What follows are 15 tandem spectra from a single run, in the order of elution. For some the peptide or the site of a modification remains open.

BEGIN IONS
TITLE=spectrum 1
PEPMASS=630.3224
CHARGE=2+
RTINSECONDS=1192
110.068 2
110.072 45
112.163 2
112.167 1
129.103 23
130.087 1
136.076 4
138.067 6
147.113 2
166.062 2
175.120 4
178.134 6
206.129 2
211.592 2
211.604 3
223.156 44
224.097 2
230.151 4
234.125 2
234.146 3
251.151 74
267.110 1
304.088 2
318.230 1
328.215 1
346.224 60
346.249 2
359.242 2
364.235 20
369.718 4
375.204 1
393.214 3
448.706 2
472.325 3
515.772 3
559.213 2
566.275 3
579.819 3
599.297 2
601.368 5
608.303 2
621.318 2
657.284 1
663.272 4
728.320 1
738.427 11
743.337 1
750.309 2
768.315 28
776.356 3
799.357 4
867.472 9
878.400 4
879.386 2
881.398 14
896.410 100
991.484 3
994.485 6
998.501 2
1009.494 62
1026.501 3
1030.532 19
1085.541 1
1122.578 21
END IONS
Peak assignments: y1+ +K 147.113, y2+ +S 234.146, y6+ 657.284, y7+ +A 728.320, y8+ +A 799.357, y9+ +P 896.410, y9++ 448.706, y10+ +I 1009.494, y11+ +L 1122.578, b2+ +HL 251.151, b3+ +I 364.235, b10+ 1026.501, y1-H2O+ 129.103, y1-NH3+ 130.087, y9-H2O+ 878.400, y9-NH3+ 879.386, y10-H2O+ 991.484, b3-H2O+ 346.224, a2+ 223.156, a10+ 998.501, parent-H2O++ 621.318, immonium H 110.072
Candidate: HLIPAANTGESK with a sodium ion in place of a proton (+21.982 Da) (unlocalised)
Match confidence: high

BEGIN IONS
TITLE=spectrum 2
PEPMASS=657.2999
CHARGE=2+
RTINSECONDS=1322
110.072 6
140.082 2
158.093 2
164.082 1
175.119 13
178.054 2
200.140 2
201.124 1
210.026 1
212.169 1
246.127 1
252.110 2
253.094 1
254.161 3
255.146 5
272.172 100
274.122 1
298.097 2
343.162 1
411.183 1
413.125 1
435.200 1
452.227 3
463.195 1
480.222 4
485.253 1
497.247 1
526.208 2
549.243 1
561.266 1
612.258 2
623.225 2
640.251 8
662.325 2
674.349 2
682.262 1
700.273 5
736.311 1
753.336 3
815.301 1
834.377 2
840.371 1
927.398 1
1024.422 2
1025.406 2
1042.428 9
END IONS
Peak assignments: y1+ +R 175.119, y2+ +P 272.172, y5+ +SSD 561.266, y6+ +I 674.349, y7+ +C(cam) 834.377, b3+ +NLN(deam) 343.162, b4+ +H 480.222, b5+ +C(cam) 640.251, b6+ +I 753.336, b7+ +S 840.371, b8+ +S 927.398, b9+ +D 1042.428, y1-NH3+ 158.093, y2-H2O+ 254.161, y2-NH3+ 255.146, b4-NH3+ 463.195, b5-NH3+ 623.225, b6-NH3+ 736.311, b9-H2O+ 1024.422, b9-NH3+ 1025.406, a2+ 200.140, a4+ 452.227, a5+ 612.258, internal-IS 201.124, internal-C(cam)I-CO 246.127, internal-N(deam)H 253.094, internal-C(cam)I 274.122, internal-HC(cam) 298.097, internal-HC(cam)I 411.183, internal-N(deam)HC(cam) 413.125, internal-LN(deam)HC(cam) 526.208, immonium H 110.072
Candidate: NLN(deam)HC(cam)ISSDPR
Match confidence: moderate
Lower-ranked matches: N(deam)LNHC(cam)ISSDPR - very low
The fragments leave the site open.

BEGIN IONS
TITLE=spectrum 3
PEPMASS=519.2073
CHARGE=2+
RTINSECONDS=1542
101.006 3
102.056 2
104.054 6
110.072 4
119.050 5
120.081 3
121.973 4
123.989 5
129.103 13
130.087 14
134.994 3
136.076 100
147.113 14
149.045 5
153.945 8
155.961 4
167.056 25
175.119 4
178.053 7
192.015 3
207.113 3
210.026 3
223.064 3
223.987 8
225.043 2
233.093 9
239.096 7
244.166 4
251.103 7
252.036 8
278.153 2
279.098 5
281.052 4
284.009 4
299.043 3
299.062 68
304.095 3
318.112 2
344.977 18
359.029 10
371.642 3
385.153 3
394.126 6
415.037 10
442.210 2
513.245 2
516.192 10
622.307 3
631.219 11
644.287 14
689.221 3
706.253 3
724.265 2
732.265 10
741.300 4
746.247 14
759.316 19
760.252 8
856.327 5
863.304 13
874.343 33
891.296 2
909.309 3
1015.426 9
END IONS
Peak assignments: no assignments
Candidate: not identified

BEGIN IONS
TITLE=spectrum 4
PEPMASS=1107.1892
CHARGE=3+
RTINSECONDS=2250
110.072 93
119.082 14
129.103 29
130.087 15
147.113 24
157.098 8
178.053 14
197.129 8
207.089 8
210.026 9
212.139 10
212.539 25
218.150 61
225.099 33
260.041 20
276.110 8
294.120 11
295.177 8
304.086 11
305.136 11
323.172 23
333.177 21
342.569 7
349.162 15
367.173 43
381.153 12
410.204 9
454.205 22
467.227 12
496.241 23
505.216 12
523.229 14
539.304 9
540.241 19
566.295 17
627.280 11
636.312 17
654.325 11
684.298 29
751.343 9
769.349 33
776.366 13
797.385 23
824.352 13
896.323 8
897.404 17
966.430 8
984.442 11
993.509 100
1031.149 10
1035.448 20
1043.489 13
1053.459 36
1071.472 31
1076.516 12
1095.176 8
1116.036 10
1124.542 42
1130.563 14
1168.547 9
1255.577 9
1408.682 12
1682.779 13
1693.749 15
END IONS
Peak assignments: y1+ +K 147.113, y2+ +A 218.150, y3+ +D 333.177, y4+ +Y 496.241, y5+ +M 627.280, y6+ +G 684.298, y7+ +L 797.385, y9+ +PV 993.509, y10+ +H 1130.563, y15+ 1682.779, y21++ 1124.542, b3+ +TQH 367.173, b4+ +S 454.205, b6+ +SL 654.325, b7+ +D 769.349, b8+ +Q 897.404, b9+ +S 984.442, b10+ +S 1071.472, y1-H2O+ 129.103, y1-NH3+ 130.087, y5-H2O++ 305.136, y21-NH3++ 1116.036, b3-H2O+ 349.162, b5-H2O+ 523.229, b6-H2O+ 636.312, b7-H2O+ 751.343, b9-H2O+ 966.430, b10-H2O+ 1053.459, internal-GV 157.098, internal-PV 197.129, internal-HS-H2O 207.089, internal-HS 225.099, internal-PPQ 323.172, internal-SPPQ 410.204, internal-PPQSG 467.227, internal-PPQSGV 566.295, immonium H 110.072
Candidate: TQHSSLDQSSPPQSGVSTSYNHPVLGMYDAK at M+1
Match confidence: very high

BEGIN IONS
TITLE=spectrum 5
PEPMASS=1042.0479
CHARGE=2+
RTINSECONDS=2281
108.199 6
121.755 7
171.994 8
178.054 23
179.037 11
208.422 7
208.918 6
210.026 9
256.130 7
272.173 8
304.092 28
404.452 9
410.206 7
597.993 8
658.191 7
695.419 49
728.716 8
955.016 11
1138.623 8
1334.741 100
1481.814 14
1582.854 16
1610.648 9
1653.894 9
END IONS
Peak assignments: y2+ +PR 272.173, y6+ 695.419, y10+ 1138.623, y12+ +PV 1334.741, y13+ +F 1481.814, y14+ +T 1582.854, y15+ +A 1653.894, y18++ +PAS 955.016, internal-SPA 256.130
Candidate: SSPASATFPVSVQEPPTKPR
Match confidence: high

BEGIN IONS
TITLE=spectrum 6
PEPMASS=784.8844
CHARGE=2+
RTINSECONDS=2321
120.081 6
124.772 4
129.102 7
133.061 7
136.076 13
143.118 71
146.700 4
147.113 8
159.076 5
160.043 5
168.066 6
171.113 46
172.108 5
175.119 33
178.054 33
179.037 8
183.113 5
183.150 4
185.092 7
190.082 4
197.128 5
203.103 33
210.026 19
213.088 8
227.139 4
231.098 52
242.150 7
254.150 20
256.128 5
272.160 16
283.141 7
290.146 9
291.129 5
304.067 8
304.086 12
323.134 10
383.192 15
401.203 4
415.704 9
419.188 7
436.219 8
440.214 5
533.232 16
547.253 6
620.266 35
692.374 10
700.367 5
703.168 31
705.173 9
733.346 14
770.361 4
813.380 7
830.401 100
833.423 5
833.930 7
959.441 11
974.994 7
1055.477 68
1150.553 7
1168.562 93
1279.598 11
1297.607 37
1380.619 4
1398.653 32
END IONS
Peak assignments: y1+ +R 175.119, y2+ +D 290.146, y3+ +E 419.188, y4+ +N 533.232, y5+ +S 620.266, y6+ +L 733.346, y7+ +P 830.401, y7++ 415.704, y9+ +NE(-h2o) 1055.477, y10+ +L 1168.562, y11+ +E 1297.607, y12+ +T 1398.653, b2+ +AV 171.113, b3+ +T 272.160, b4+ +E 401.203, y7-NH3+ 813.380, b3-H2O+ 254.150, b4-H2O+ 383.192, a2+ 143.118, internal-TE-CO 203.103, internal-TE-H2O 213.088, internal-TE 231.098, internal-NE(-h2o)P 323.134, internal-LNE(-h2o)P 436.219
Candidate: AVTELNE(-h2o)PLSNEDR
Match confidence: low

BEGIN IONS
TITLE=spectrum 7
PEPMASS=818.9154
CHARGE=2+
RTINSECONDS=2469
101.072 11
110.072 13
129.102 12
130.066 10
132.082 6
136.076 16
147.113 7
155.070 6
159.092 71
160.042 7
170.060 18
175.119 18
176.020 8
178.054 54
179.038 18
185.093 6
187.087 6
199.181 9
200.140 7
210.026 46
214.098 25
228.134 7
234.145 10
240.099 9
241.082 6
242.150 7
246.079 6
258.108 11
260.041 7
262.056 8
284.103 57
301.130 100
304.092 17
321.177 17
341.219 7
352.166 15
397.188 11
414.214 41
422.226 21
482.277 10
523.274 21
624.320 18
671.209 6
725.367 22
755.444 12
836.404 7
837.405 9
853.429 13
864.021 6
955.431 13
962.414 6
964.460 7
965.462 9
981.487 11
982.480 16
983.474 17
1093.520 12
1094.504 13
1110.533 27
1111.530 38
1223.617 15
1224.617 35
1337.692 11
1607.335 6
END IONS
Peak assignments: y1+ +K 147.113, y2+ +S 234.145, y3+ +S 321.177, y4+ +T 422.226, y5+ +T 523.274, y6+ +T 624.320, y7+ +T 725.367, y8+ +Q 853.429, y9+ +Q(deam) 982.480, y10+ +Q 1110.533, y11+ +L 1223.617, b2+ +WN 301.130, b3+ +L 414.214, y1-H2O+ 129.102, y8-NH3+ 836.404, y9-H2O+ 964.460, b2-NH3+ 284.103, b3-NH3+ 397.188, internal-NL-CO 200.140, internal-NL 228.134, internal-LQ 242.150, internal-QQ(deam) 258.108, internal-NLL 341.219, immonium Q 101.072, immonium W 159.092, y9+ iso1 983.474, y10+ iso1 1111.530
Candidate: WNLLQQ(deam)QTTTTSSK
Match confidence: low
Lower-ranked matches: WNLLQ(deam)QQTTTTSSK - very low
The fragments leave the site open.

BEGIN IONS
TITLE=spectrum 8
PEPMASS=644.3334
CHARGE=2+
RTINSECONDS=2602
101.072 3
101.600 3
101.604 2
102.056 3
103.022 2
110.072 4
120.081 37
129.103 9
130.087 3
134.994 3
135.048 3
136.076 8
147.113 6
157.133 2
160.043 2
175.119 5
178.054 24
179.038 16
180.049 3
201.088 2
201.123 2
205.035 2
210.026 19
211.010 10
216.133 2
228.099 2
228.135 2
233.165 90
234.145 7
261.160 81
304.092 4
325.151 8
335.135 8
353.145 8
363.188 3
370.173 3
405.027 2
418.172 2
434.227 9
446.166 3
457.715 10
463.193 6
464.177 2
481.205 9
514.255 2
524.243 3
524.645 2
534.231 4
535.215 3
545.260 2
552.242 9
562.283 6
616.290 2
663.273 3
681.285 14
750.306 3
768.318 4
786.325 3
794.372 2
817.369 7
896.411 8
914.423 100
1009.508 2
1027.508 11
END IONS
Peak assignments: y1+ +K 147.113, y2+ +S 234.145, y3+ +E 363.188, y4+ +A 434.227, y5+ +Q 562.283, y8+ +N(-nh3)AS 817.369, y9+ +P 914.423, y9++ 457.715, y10+ +I 1027.508, y10++ 514.255, b2+ +FL 261.160, y1-H2O+ 129.103, y1-NH3+ 130.087, y2-H2O+ 216.133, y5-NH3+ 545.260, y9-H2O+ 896.411, a2+ 233.165, internal-AE 201.088, internal-PN(-nh3)AS 353.145, internal-PN(-nh3)ASQ 481.205, internal-PN(-nh3)ASQA 552.242, immonium Q 101.072, immonium E 102.056, immonium F 120.081
Candidate: FLIPN(-nh3)ASQAESK
Match confidence: moderate

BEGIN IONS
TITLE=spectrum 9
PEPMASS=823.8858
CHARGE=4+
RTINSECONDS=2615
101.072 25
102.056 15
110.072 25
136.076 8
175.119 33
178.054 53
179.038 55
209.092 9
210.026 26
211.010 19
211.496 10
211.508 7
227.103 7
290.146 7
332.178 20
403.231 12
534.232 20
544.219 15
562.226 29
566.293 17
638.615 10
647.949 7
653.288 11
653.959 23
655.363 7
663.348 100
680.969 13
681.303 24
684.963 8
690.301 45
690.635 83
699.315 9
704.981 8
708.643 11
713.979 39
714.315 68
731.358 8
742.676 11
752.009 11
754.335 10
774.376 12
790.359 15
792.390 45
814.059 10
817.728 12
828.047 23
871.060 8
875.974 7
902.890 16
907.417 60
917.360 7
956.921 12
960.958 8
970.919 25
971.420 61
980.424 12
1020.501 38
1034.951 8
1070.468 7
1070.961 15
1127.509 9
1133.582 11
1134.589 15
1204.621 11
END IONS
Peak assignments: y1+ +R 175.119, y2+ +D 290.146, y3+ +L 403.231, y4+ +Y 566.293, y5+ +P 663.348, y5++ 332.178, y6+ +E 792.390, y7+ +D 907.417, y8+ +L 1020.501, y9+ +L 1133.582, y10+ +A 1204.621, b2+ +Q(deam)P 227.103, y6-H2O+ 774.376, b2-H2O+ 209.092, b5-H2O+ 562.226, b8-H2O+ 917.360, b16-H2O++ 970.919, b17-H2O++ 1034.951, b18-H2O++ 1070.468, b18-NH3++ 1070.961, b19-NH3++ 1127.509, a1+ 102.056, immonium Q 101.072, immonium H 110.072, immonium Y 136.076, b16-H2O++ iso1 971.420, y9+ iso1 1134.589
Candidate: Q(deam)PESHPEETEEELREHQALLDEPYLDR at M+2
Match confidence: moderate
Lower-ranked matches: QPESHPEETEEELREHQ(deam)ALLDEPYLDR at M+2 - very low

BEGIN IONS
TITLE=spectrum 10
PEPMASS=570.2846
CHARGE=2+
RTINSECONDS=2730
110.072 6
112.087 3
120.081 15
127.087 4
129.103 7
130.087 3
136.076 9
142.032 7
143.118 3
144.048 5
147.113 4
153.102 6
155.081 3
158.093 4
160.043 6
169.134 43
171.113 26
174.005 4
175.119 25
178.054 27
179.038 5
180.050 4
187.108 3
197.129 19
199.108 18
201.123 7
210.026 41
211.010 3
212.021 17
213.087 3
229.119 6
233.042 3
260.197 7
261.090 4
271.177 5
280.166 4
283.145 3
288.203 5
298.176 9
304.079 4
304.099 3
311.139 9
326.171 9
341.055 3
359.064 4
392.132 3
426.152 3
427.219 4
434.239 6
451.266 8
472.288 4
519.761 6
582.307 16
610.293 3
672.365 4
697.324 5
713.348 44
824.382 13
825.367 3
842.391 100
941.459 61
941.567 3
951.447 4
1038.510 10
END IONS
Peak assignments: y1+ +R 175.119, y2+ +L 288.203, y3+ +Y 451.266, y4+ +M 582.307, y5+ +M 713.348, y6+ +Q(deam) 842.391, y7+ +V 941.459, y8+ +P 1038.510, y8++ 519.761, b2+ +TP 199.108, b3+ +V 298.176, b4+ +Q(deam) 427.219, y1-NH3+ 158.093, y2-NH3+ 271.177, y3-NH3+ 434.239, y4-NH3++ 283.145, y6-NH3+ 825.367, b3-H2O+ 280.166, a2+ 171.113, internal-PV-CO 169.134, internal-PV 197.129, internal-VQ(deam)-CO 201.123, internal-VQ(deam) 229.119, internal-Q(deam)M 261.090, internal-PVQ(deam) 326.171, internal-Q(deam)MM 392.132, internal-MMY 426.152, immonium R-NH3 112.087, immonium Y 136.076
Candidate: TPVQ(deam)MMYLR
Match confidence: very high

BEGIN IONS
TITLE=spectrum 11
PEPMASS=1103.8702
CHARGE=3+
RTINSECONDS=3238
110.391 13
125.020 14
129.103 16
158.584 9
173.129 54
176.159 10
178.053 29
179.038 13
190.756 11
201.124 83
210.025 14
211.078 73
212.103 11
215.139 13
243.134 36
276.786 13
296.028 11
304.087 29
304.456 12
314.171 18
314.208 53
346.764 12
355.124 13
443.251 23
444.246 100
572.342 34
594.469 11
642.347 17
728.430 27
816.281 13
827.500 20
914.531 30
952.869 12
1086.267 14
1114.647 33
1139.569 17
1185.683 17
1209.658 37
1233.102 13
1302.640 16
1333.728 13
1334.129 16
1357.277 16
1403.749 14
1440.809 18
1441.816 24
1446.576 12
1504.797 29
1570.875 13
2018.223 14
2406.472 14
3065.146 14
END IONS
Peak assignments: y4+ 444.246, y5+ +K 572.342, y7+ +GV 728.430, y8+ +V 827.500, y9+ +S 914.531, y11+ +SL 1114.647, y12+ +A 1185.683, y14+ +AM(ox) 1403.749, y15+ +T 1504.797, y25++ 1334.129, b2+ +SL 201.124, b3+ +I 314.208, b4+ +E 443.251, b6+ +AQ 642.347, y1-H2O+ 129.103, y15-CH4SO+ 1440.809, a2+ 173.129, internal-IE-CO 215.139, internal-IE 243.134, internal-IEA 314.171, y15-CH4SO+ iso1 1441.816
Candidate: SLIEAQTC(cam)ENEEAETVTAM(ox)ASLSVGVKPAEK at M+1
Match confidence: high

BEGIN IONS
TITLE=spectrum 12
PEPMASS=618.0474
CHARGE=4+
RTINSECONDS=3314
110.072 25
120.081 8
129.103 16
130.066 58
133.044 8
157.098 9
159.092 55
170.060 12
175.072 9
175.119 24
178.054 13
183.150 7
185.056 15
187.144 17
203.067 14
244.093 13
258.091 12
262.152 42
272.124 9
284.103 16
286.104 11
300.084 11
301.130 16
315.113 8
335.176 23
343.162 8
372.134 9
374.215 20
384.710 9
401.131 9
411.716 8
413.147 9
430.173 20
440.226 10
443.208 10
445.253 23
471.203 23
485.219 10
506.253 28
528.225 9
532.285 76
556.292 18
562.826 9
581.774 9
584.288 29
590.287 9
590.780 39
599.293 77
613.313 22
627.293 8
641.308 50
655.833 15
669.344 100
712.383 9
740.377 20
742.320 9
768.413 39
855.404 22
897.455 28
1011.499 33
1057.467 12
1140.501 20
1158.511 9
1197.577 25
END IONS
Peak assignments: y1+ +R 175.119, y4+ +GAA 374.215, y5+ +A 445.253, y6+ +S 532.285, y7+ +H 669.344, y7++ 335.176, y8+ +V 768.413, y8++ 384.710, y9+ +E 897.455, y10+ +N 1011.499, y10++ 506.253, y11+ +W 1197.577, y11++ 599.293, y12++ +I 655.833, b5+ 485.219, b6+ +V 584.288, b7+ +G 641.308, b8+ +V 740.377, b9+ +D 855.404, b11+ +SD 1057.467, b12+ +T 1158.511, y9-H2O++ 440.226, y11-H2O++ 590.287, y11-NH3++ 590.780, b12-H2O+ 1140.501, a2+ 183.150, a6+ 556.292, a7+ 613.313, a8+ 712.383, internal-GV-CO 129.103, internal-GV 157.098, internal-DS-CO 175.072, internal-DS-H2O 185.056, internal-DS 203.067, internal-NE 244.093, internal-PC(cam) 258.091, internal-GVD 272.124, internal-WN 301.130, internal-PC(cam)G 315.113, internal-NEV 343.162, internal-PC(cam)GG 372.134, internal-WNE 430.173, internal-PC(cam)GGV 471.203, internal-PC(cam)GGVG 528.225, immonium H 110.072, immonium C(cam) 133.044, immonium W 159.092
Candidate: LPC(cam)GGVGVDSDTIWNEVHSAGAAR at M+1
Match confidence: very high

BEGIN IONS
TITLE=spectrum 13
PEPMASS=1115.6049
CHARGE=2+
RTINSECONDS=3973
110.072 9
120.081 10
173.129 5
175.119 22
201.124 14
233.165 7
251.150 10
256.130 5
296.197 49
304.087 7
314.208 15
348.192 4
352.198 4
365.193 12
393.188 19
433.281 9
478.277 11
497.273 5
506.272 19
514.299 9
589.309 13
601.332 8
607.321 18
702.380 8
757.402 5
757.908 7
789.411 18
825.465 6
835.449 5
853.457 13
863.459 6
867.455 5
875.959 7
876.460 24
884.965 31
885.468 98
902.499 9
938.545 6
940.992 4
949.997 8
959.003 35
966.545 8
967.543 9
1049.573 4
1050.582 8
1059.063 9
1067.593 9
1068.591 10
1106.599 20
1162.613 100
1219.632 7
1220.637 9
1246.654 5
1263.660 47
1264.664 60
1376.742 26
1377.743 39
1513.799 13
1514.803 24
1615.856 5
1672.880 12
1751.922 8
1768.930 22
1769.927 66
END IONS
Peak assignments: y1+ +R 175.119, y4+ +PLE 514.299, y5+ +S 601.332, y6+ +T 702.380, y7+ +S 789.411, y8+ +L 902.499, y10+ +PY 1162.613, y11+ +T 1263.660, y12+ +L 1376.742, y13+ +H 1513.799, y13++ 757.402, y16+ +PGT 1768.930, y16++ 884.965, b2+ +LS 201.124, b3+ +L 314.208, b8+ 853.457, b9+ +L 966.545, b10+ +T 1067.593, y4-NH3+ 497.273, y8-NH3+ 885.468, y16-H2O++ 875.959, y16-NH3++ 876.460, y17-NH3++ 949.997, b3-H2O+ 296.197, b8-H2O+ 835.449, b10-H2O+ 1049.573, a2+ 173.129, a8+ 825.465, a9+ 938.545, parent-NH3++ 1106.599, internal-HL 251.150, internal-PGT 256.130, internal-SLF 348.192, internal-THL 352.198, internal-PGTH 393.188, internal-PGTHL 506.272, internal-PGTHLT 607.321, immonium H 110.072, immonium F 120.081, y13++ iso1 757.908, b9+ iso1 967.543, b10-H2O+ iso1 1050.582, b10+ iso1 1068.591, y11+ iso1 1264.664, y12+ iso1 1377.743, y13+ iso1 1514.803, y16+ iso1 1769.927
Candidate: LSLFPGTHLTPYLSTSPLER at M+1
Match confidence: very high

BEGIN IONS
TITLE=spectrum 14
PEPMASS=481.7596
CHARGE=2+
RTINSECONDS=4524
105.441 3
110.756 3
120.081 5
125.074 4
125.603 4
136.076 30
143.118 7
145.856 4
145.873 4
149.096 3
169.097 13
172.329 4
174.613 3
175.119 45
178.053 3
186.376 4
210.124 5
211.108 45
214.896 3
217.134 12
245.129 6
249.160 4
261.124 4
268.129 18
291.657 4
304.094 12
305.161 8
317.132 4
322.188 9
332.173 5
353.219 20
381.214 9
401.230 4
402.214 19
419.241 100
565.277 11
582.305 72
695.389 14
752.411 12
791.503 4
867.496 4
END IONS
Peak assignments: y1+ +R 175.119, y2+ +F 322.188, y3+ +P 419.241, y4+ +Y 582.305, y4++ 291.657, y5+ +L 695.389, y6+ +G 752.411, b2+ +LN(-nh3) 211.108, b3+ +G 268.129, b4+ +L 381.214, y2-NH3+ 305.161, y3-H2O+ 401.230, y3-NH3+ 402.214, y4-NH3+ 565.277, a4+ 353.219, internal-PF-CO 217.134, internal-PF 245.129, internal-YP 261.124, immonium F 120.081, immonium Y 136.076
Candidate: LN(-nh3)GLYPFR
Match confidence: moderate

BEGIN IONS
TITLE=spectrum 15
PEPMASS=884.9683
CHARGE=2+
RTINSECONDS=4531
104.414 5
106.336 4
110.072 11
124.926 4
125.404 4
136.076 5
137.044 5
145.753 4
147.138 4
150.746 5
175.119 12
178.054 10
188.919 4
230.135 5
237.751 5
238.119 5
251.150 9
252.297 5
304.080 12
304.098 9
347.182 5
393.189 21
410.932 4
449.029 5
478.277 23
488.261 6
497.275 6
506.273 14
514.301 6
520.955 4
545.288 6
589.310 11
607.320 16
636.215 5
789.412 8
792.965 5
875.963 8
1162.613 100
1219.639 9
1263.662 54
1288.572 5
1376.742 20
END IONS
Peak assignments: y1+ +R 175.119, y4+ +PLE 514.301, y7+ +STS 789.412, y10+ +PYL 1162.613, y11+ +T 1263.662, y12+ +L 1376.742, b4+ 393.189, b5+ +L 506.273, b6+ +T 607.320, y4-NH3+ 497.275, b3-H2O+ 238.119, b5-H2O+ 488.261, b6-H2O+ 589.310, a5+ 478.277, parent-H2O++ 875.963, internal-HL 251.150, immonium H 110.072, immonium Y 136.076
Candidate: PGTHLTPYLSTSPLER
Match confidence: high

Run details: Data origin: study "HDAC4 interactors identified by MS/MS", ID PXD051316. The sample was obtained from Homo sapiens. Conditions of this sample: strain: SK-LMS-1; material: cell lysate; genotype: HDAC4-GFP expression; treatment: HDAC4-GFP pull-down (GFP-Trap beads); extract: immunoprecipitate, in-gel trypsin digest; method: nano LC-MS/MS, Top20 data-dependent acquisition. Protease for the digest: trypsin. These are HCD spectra.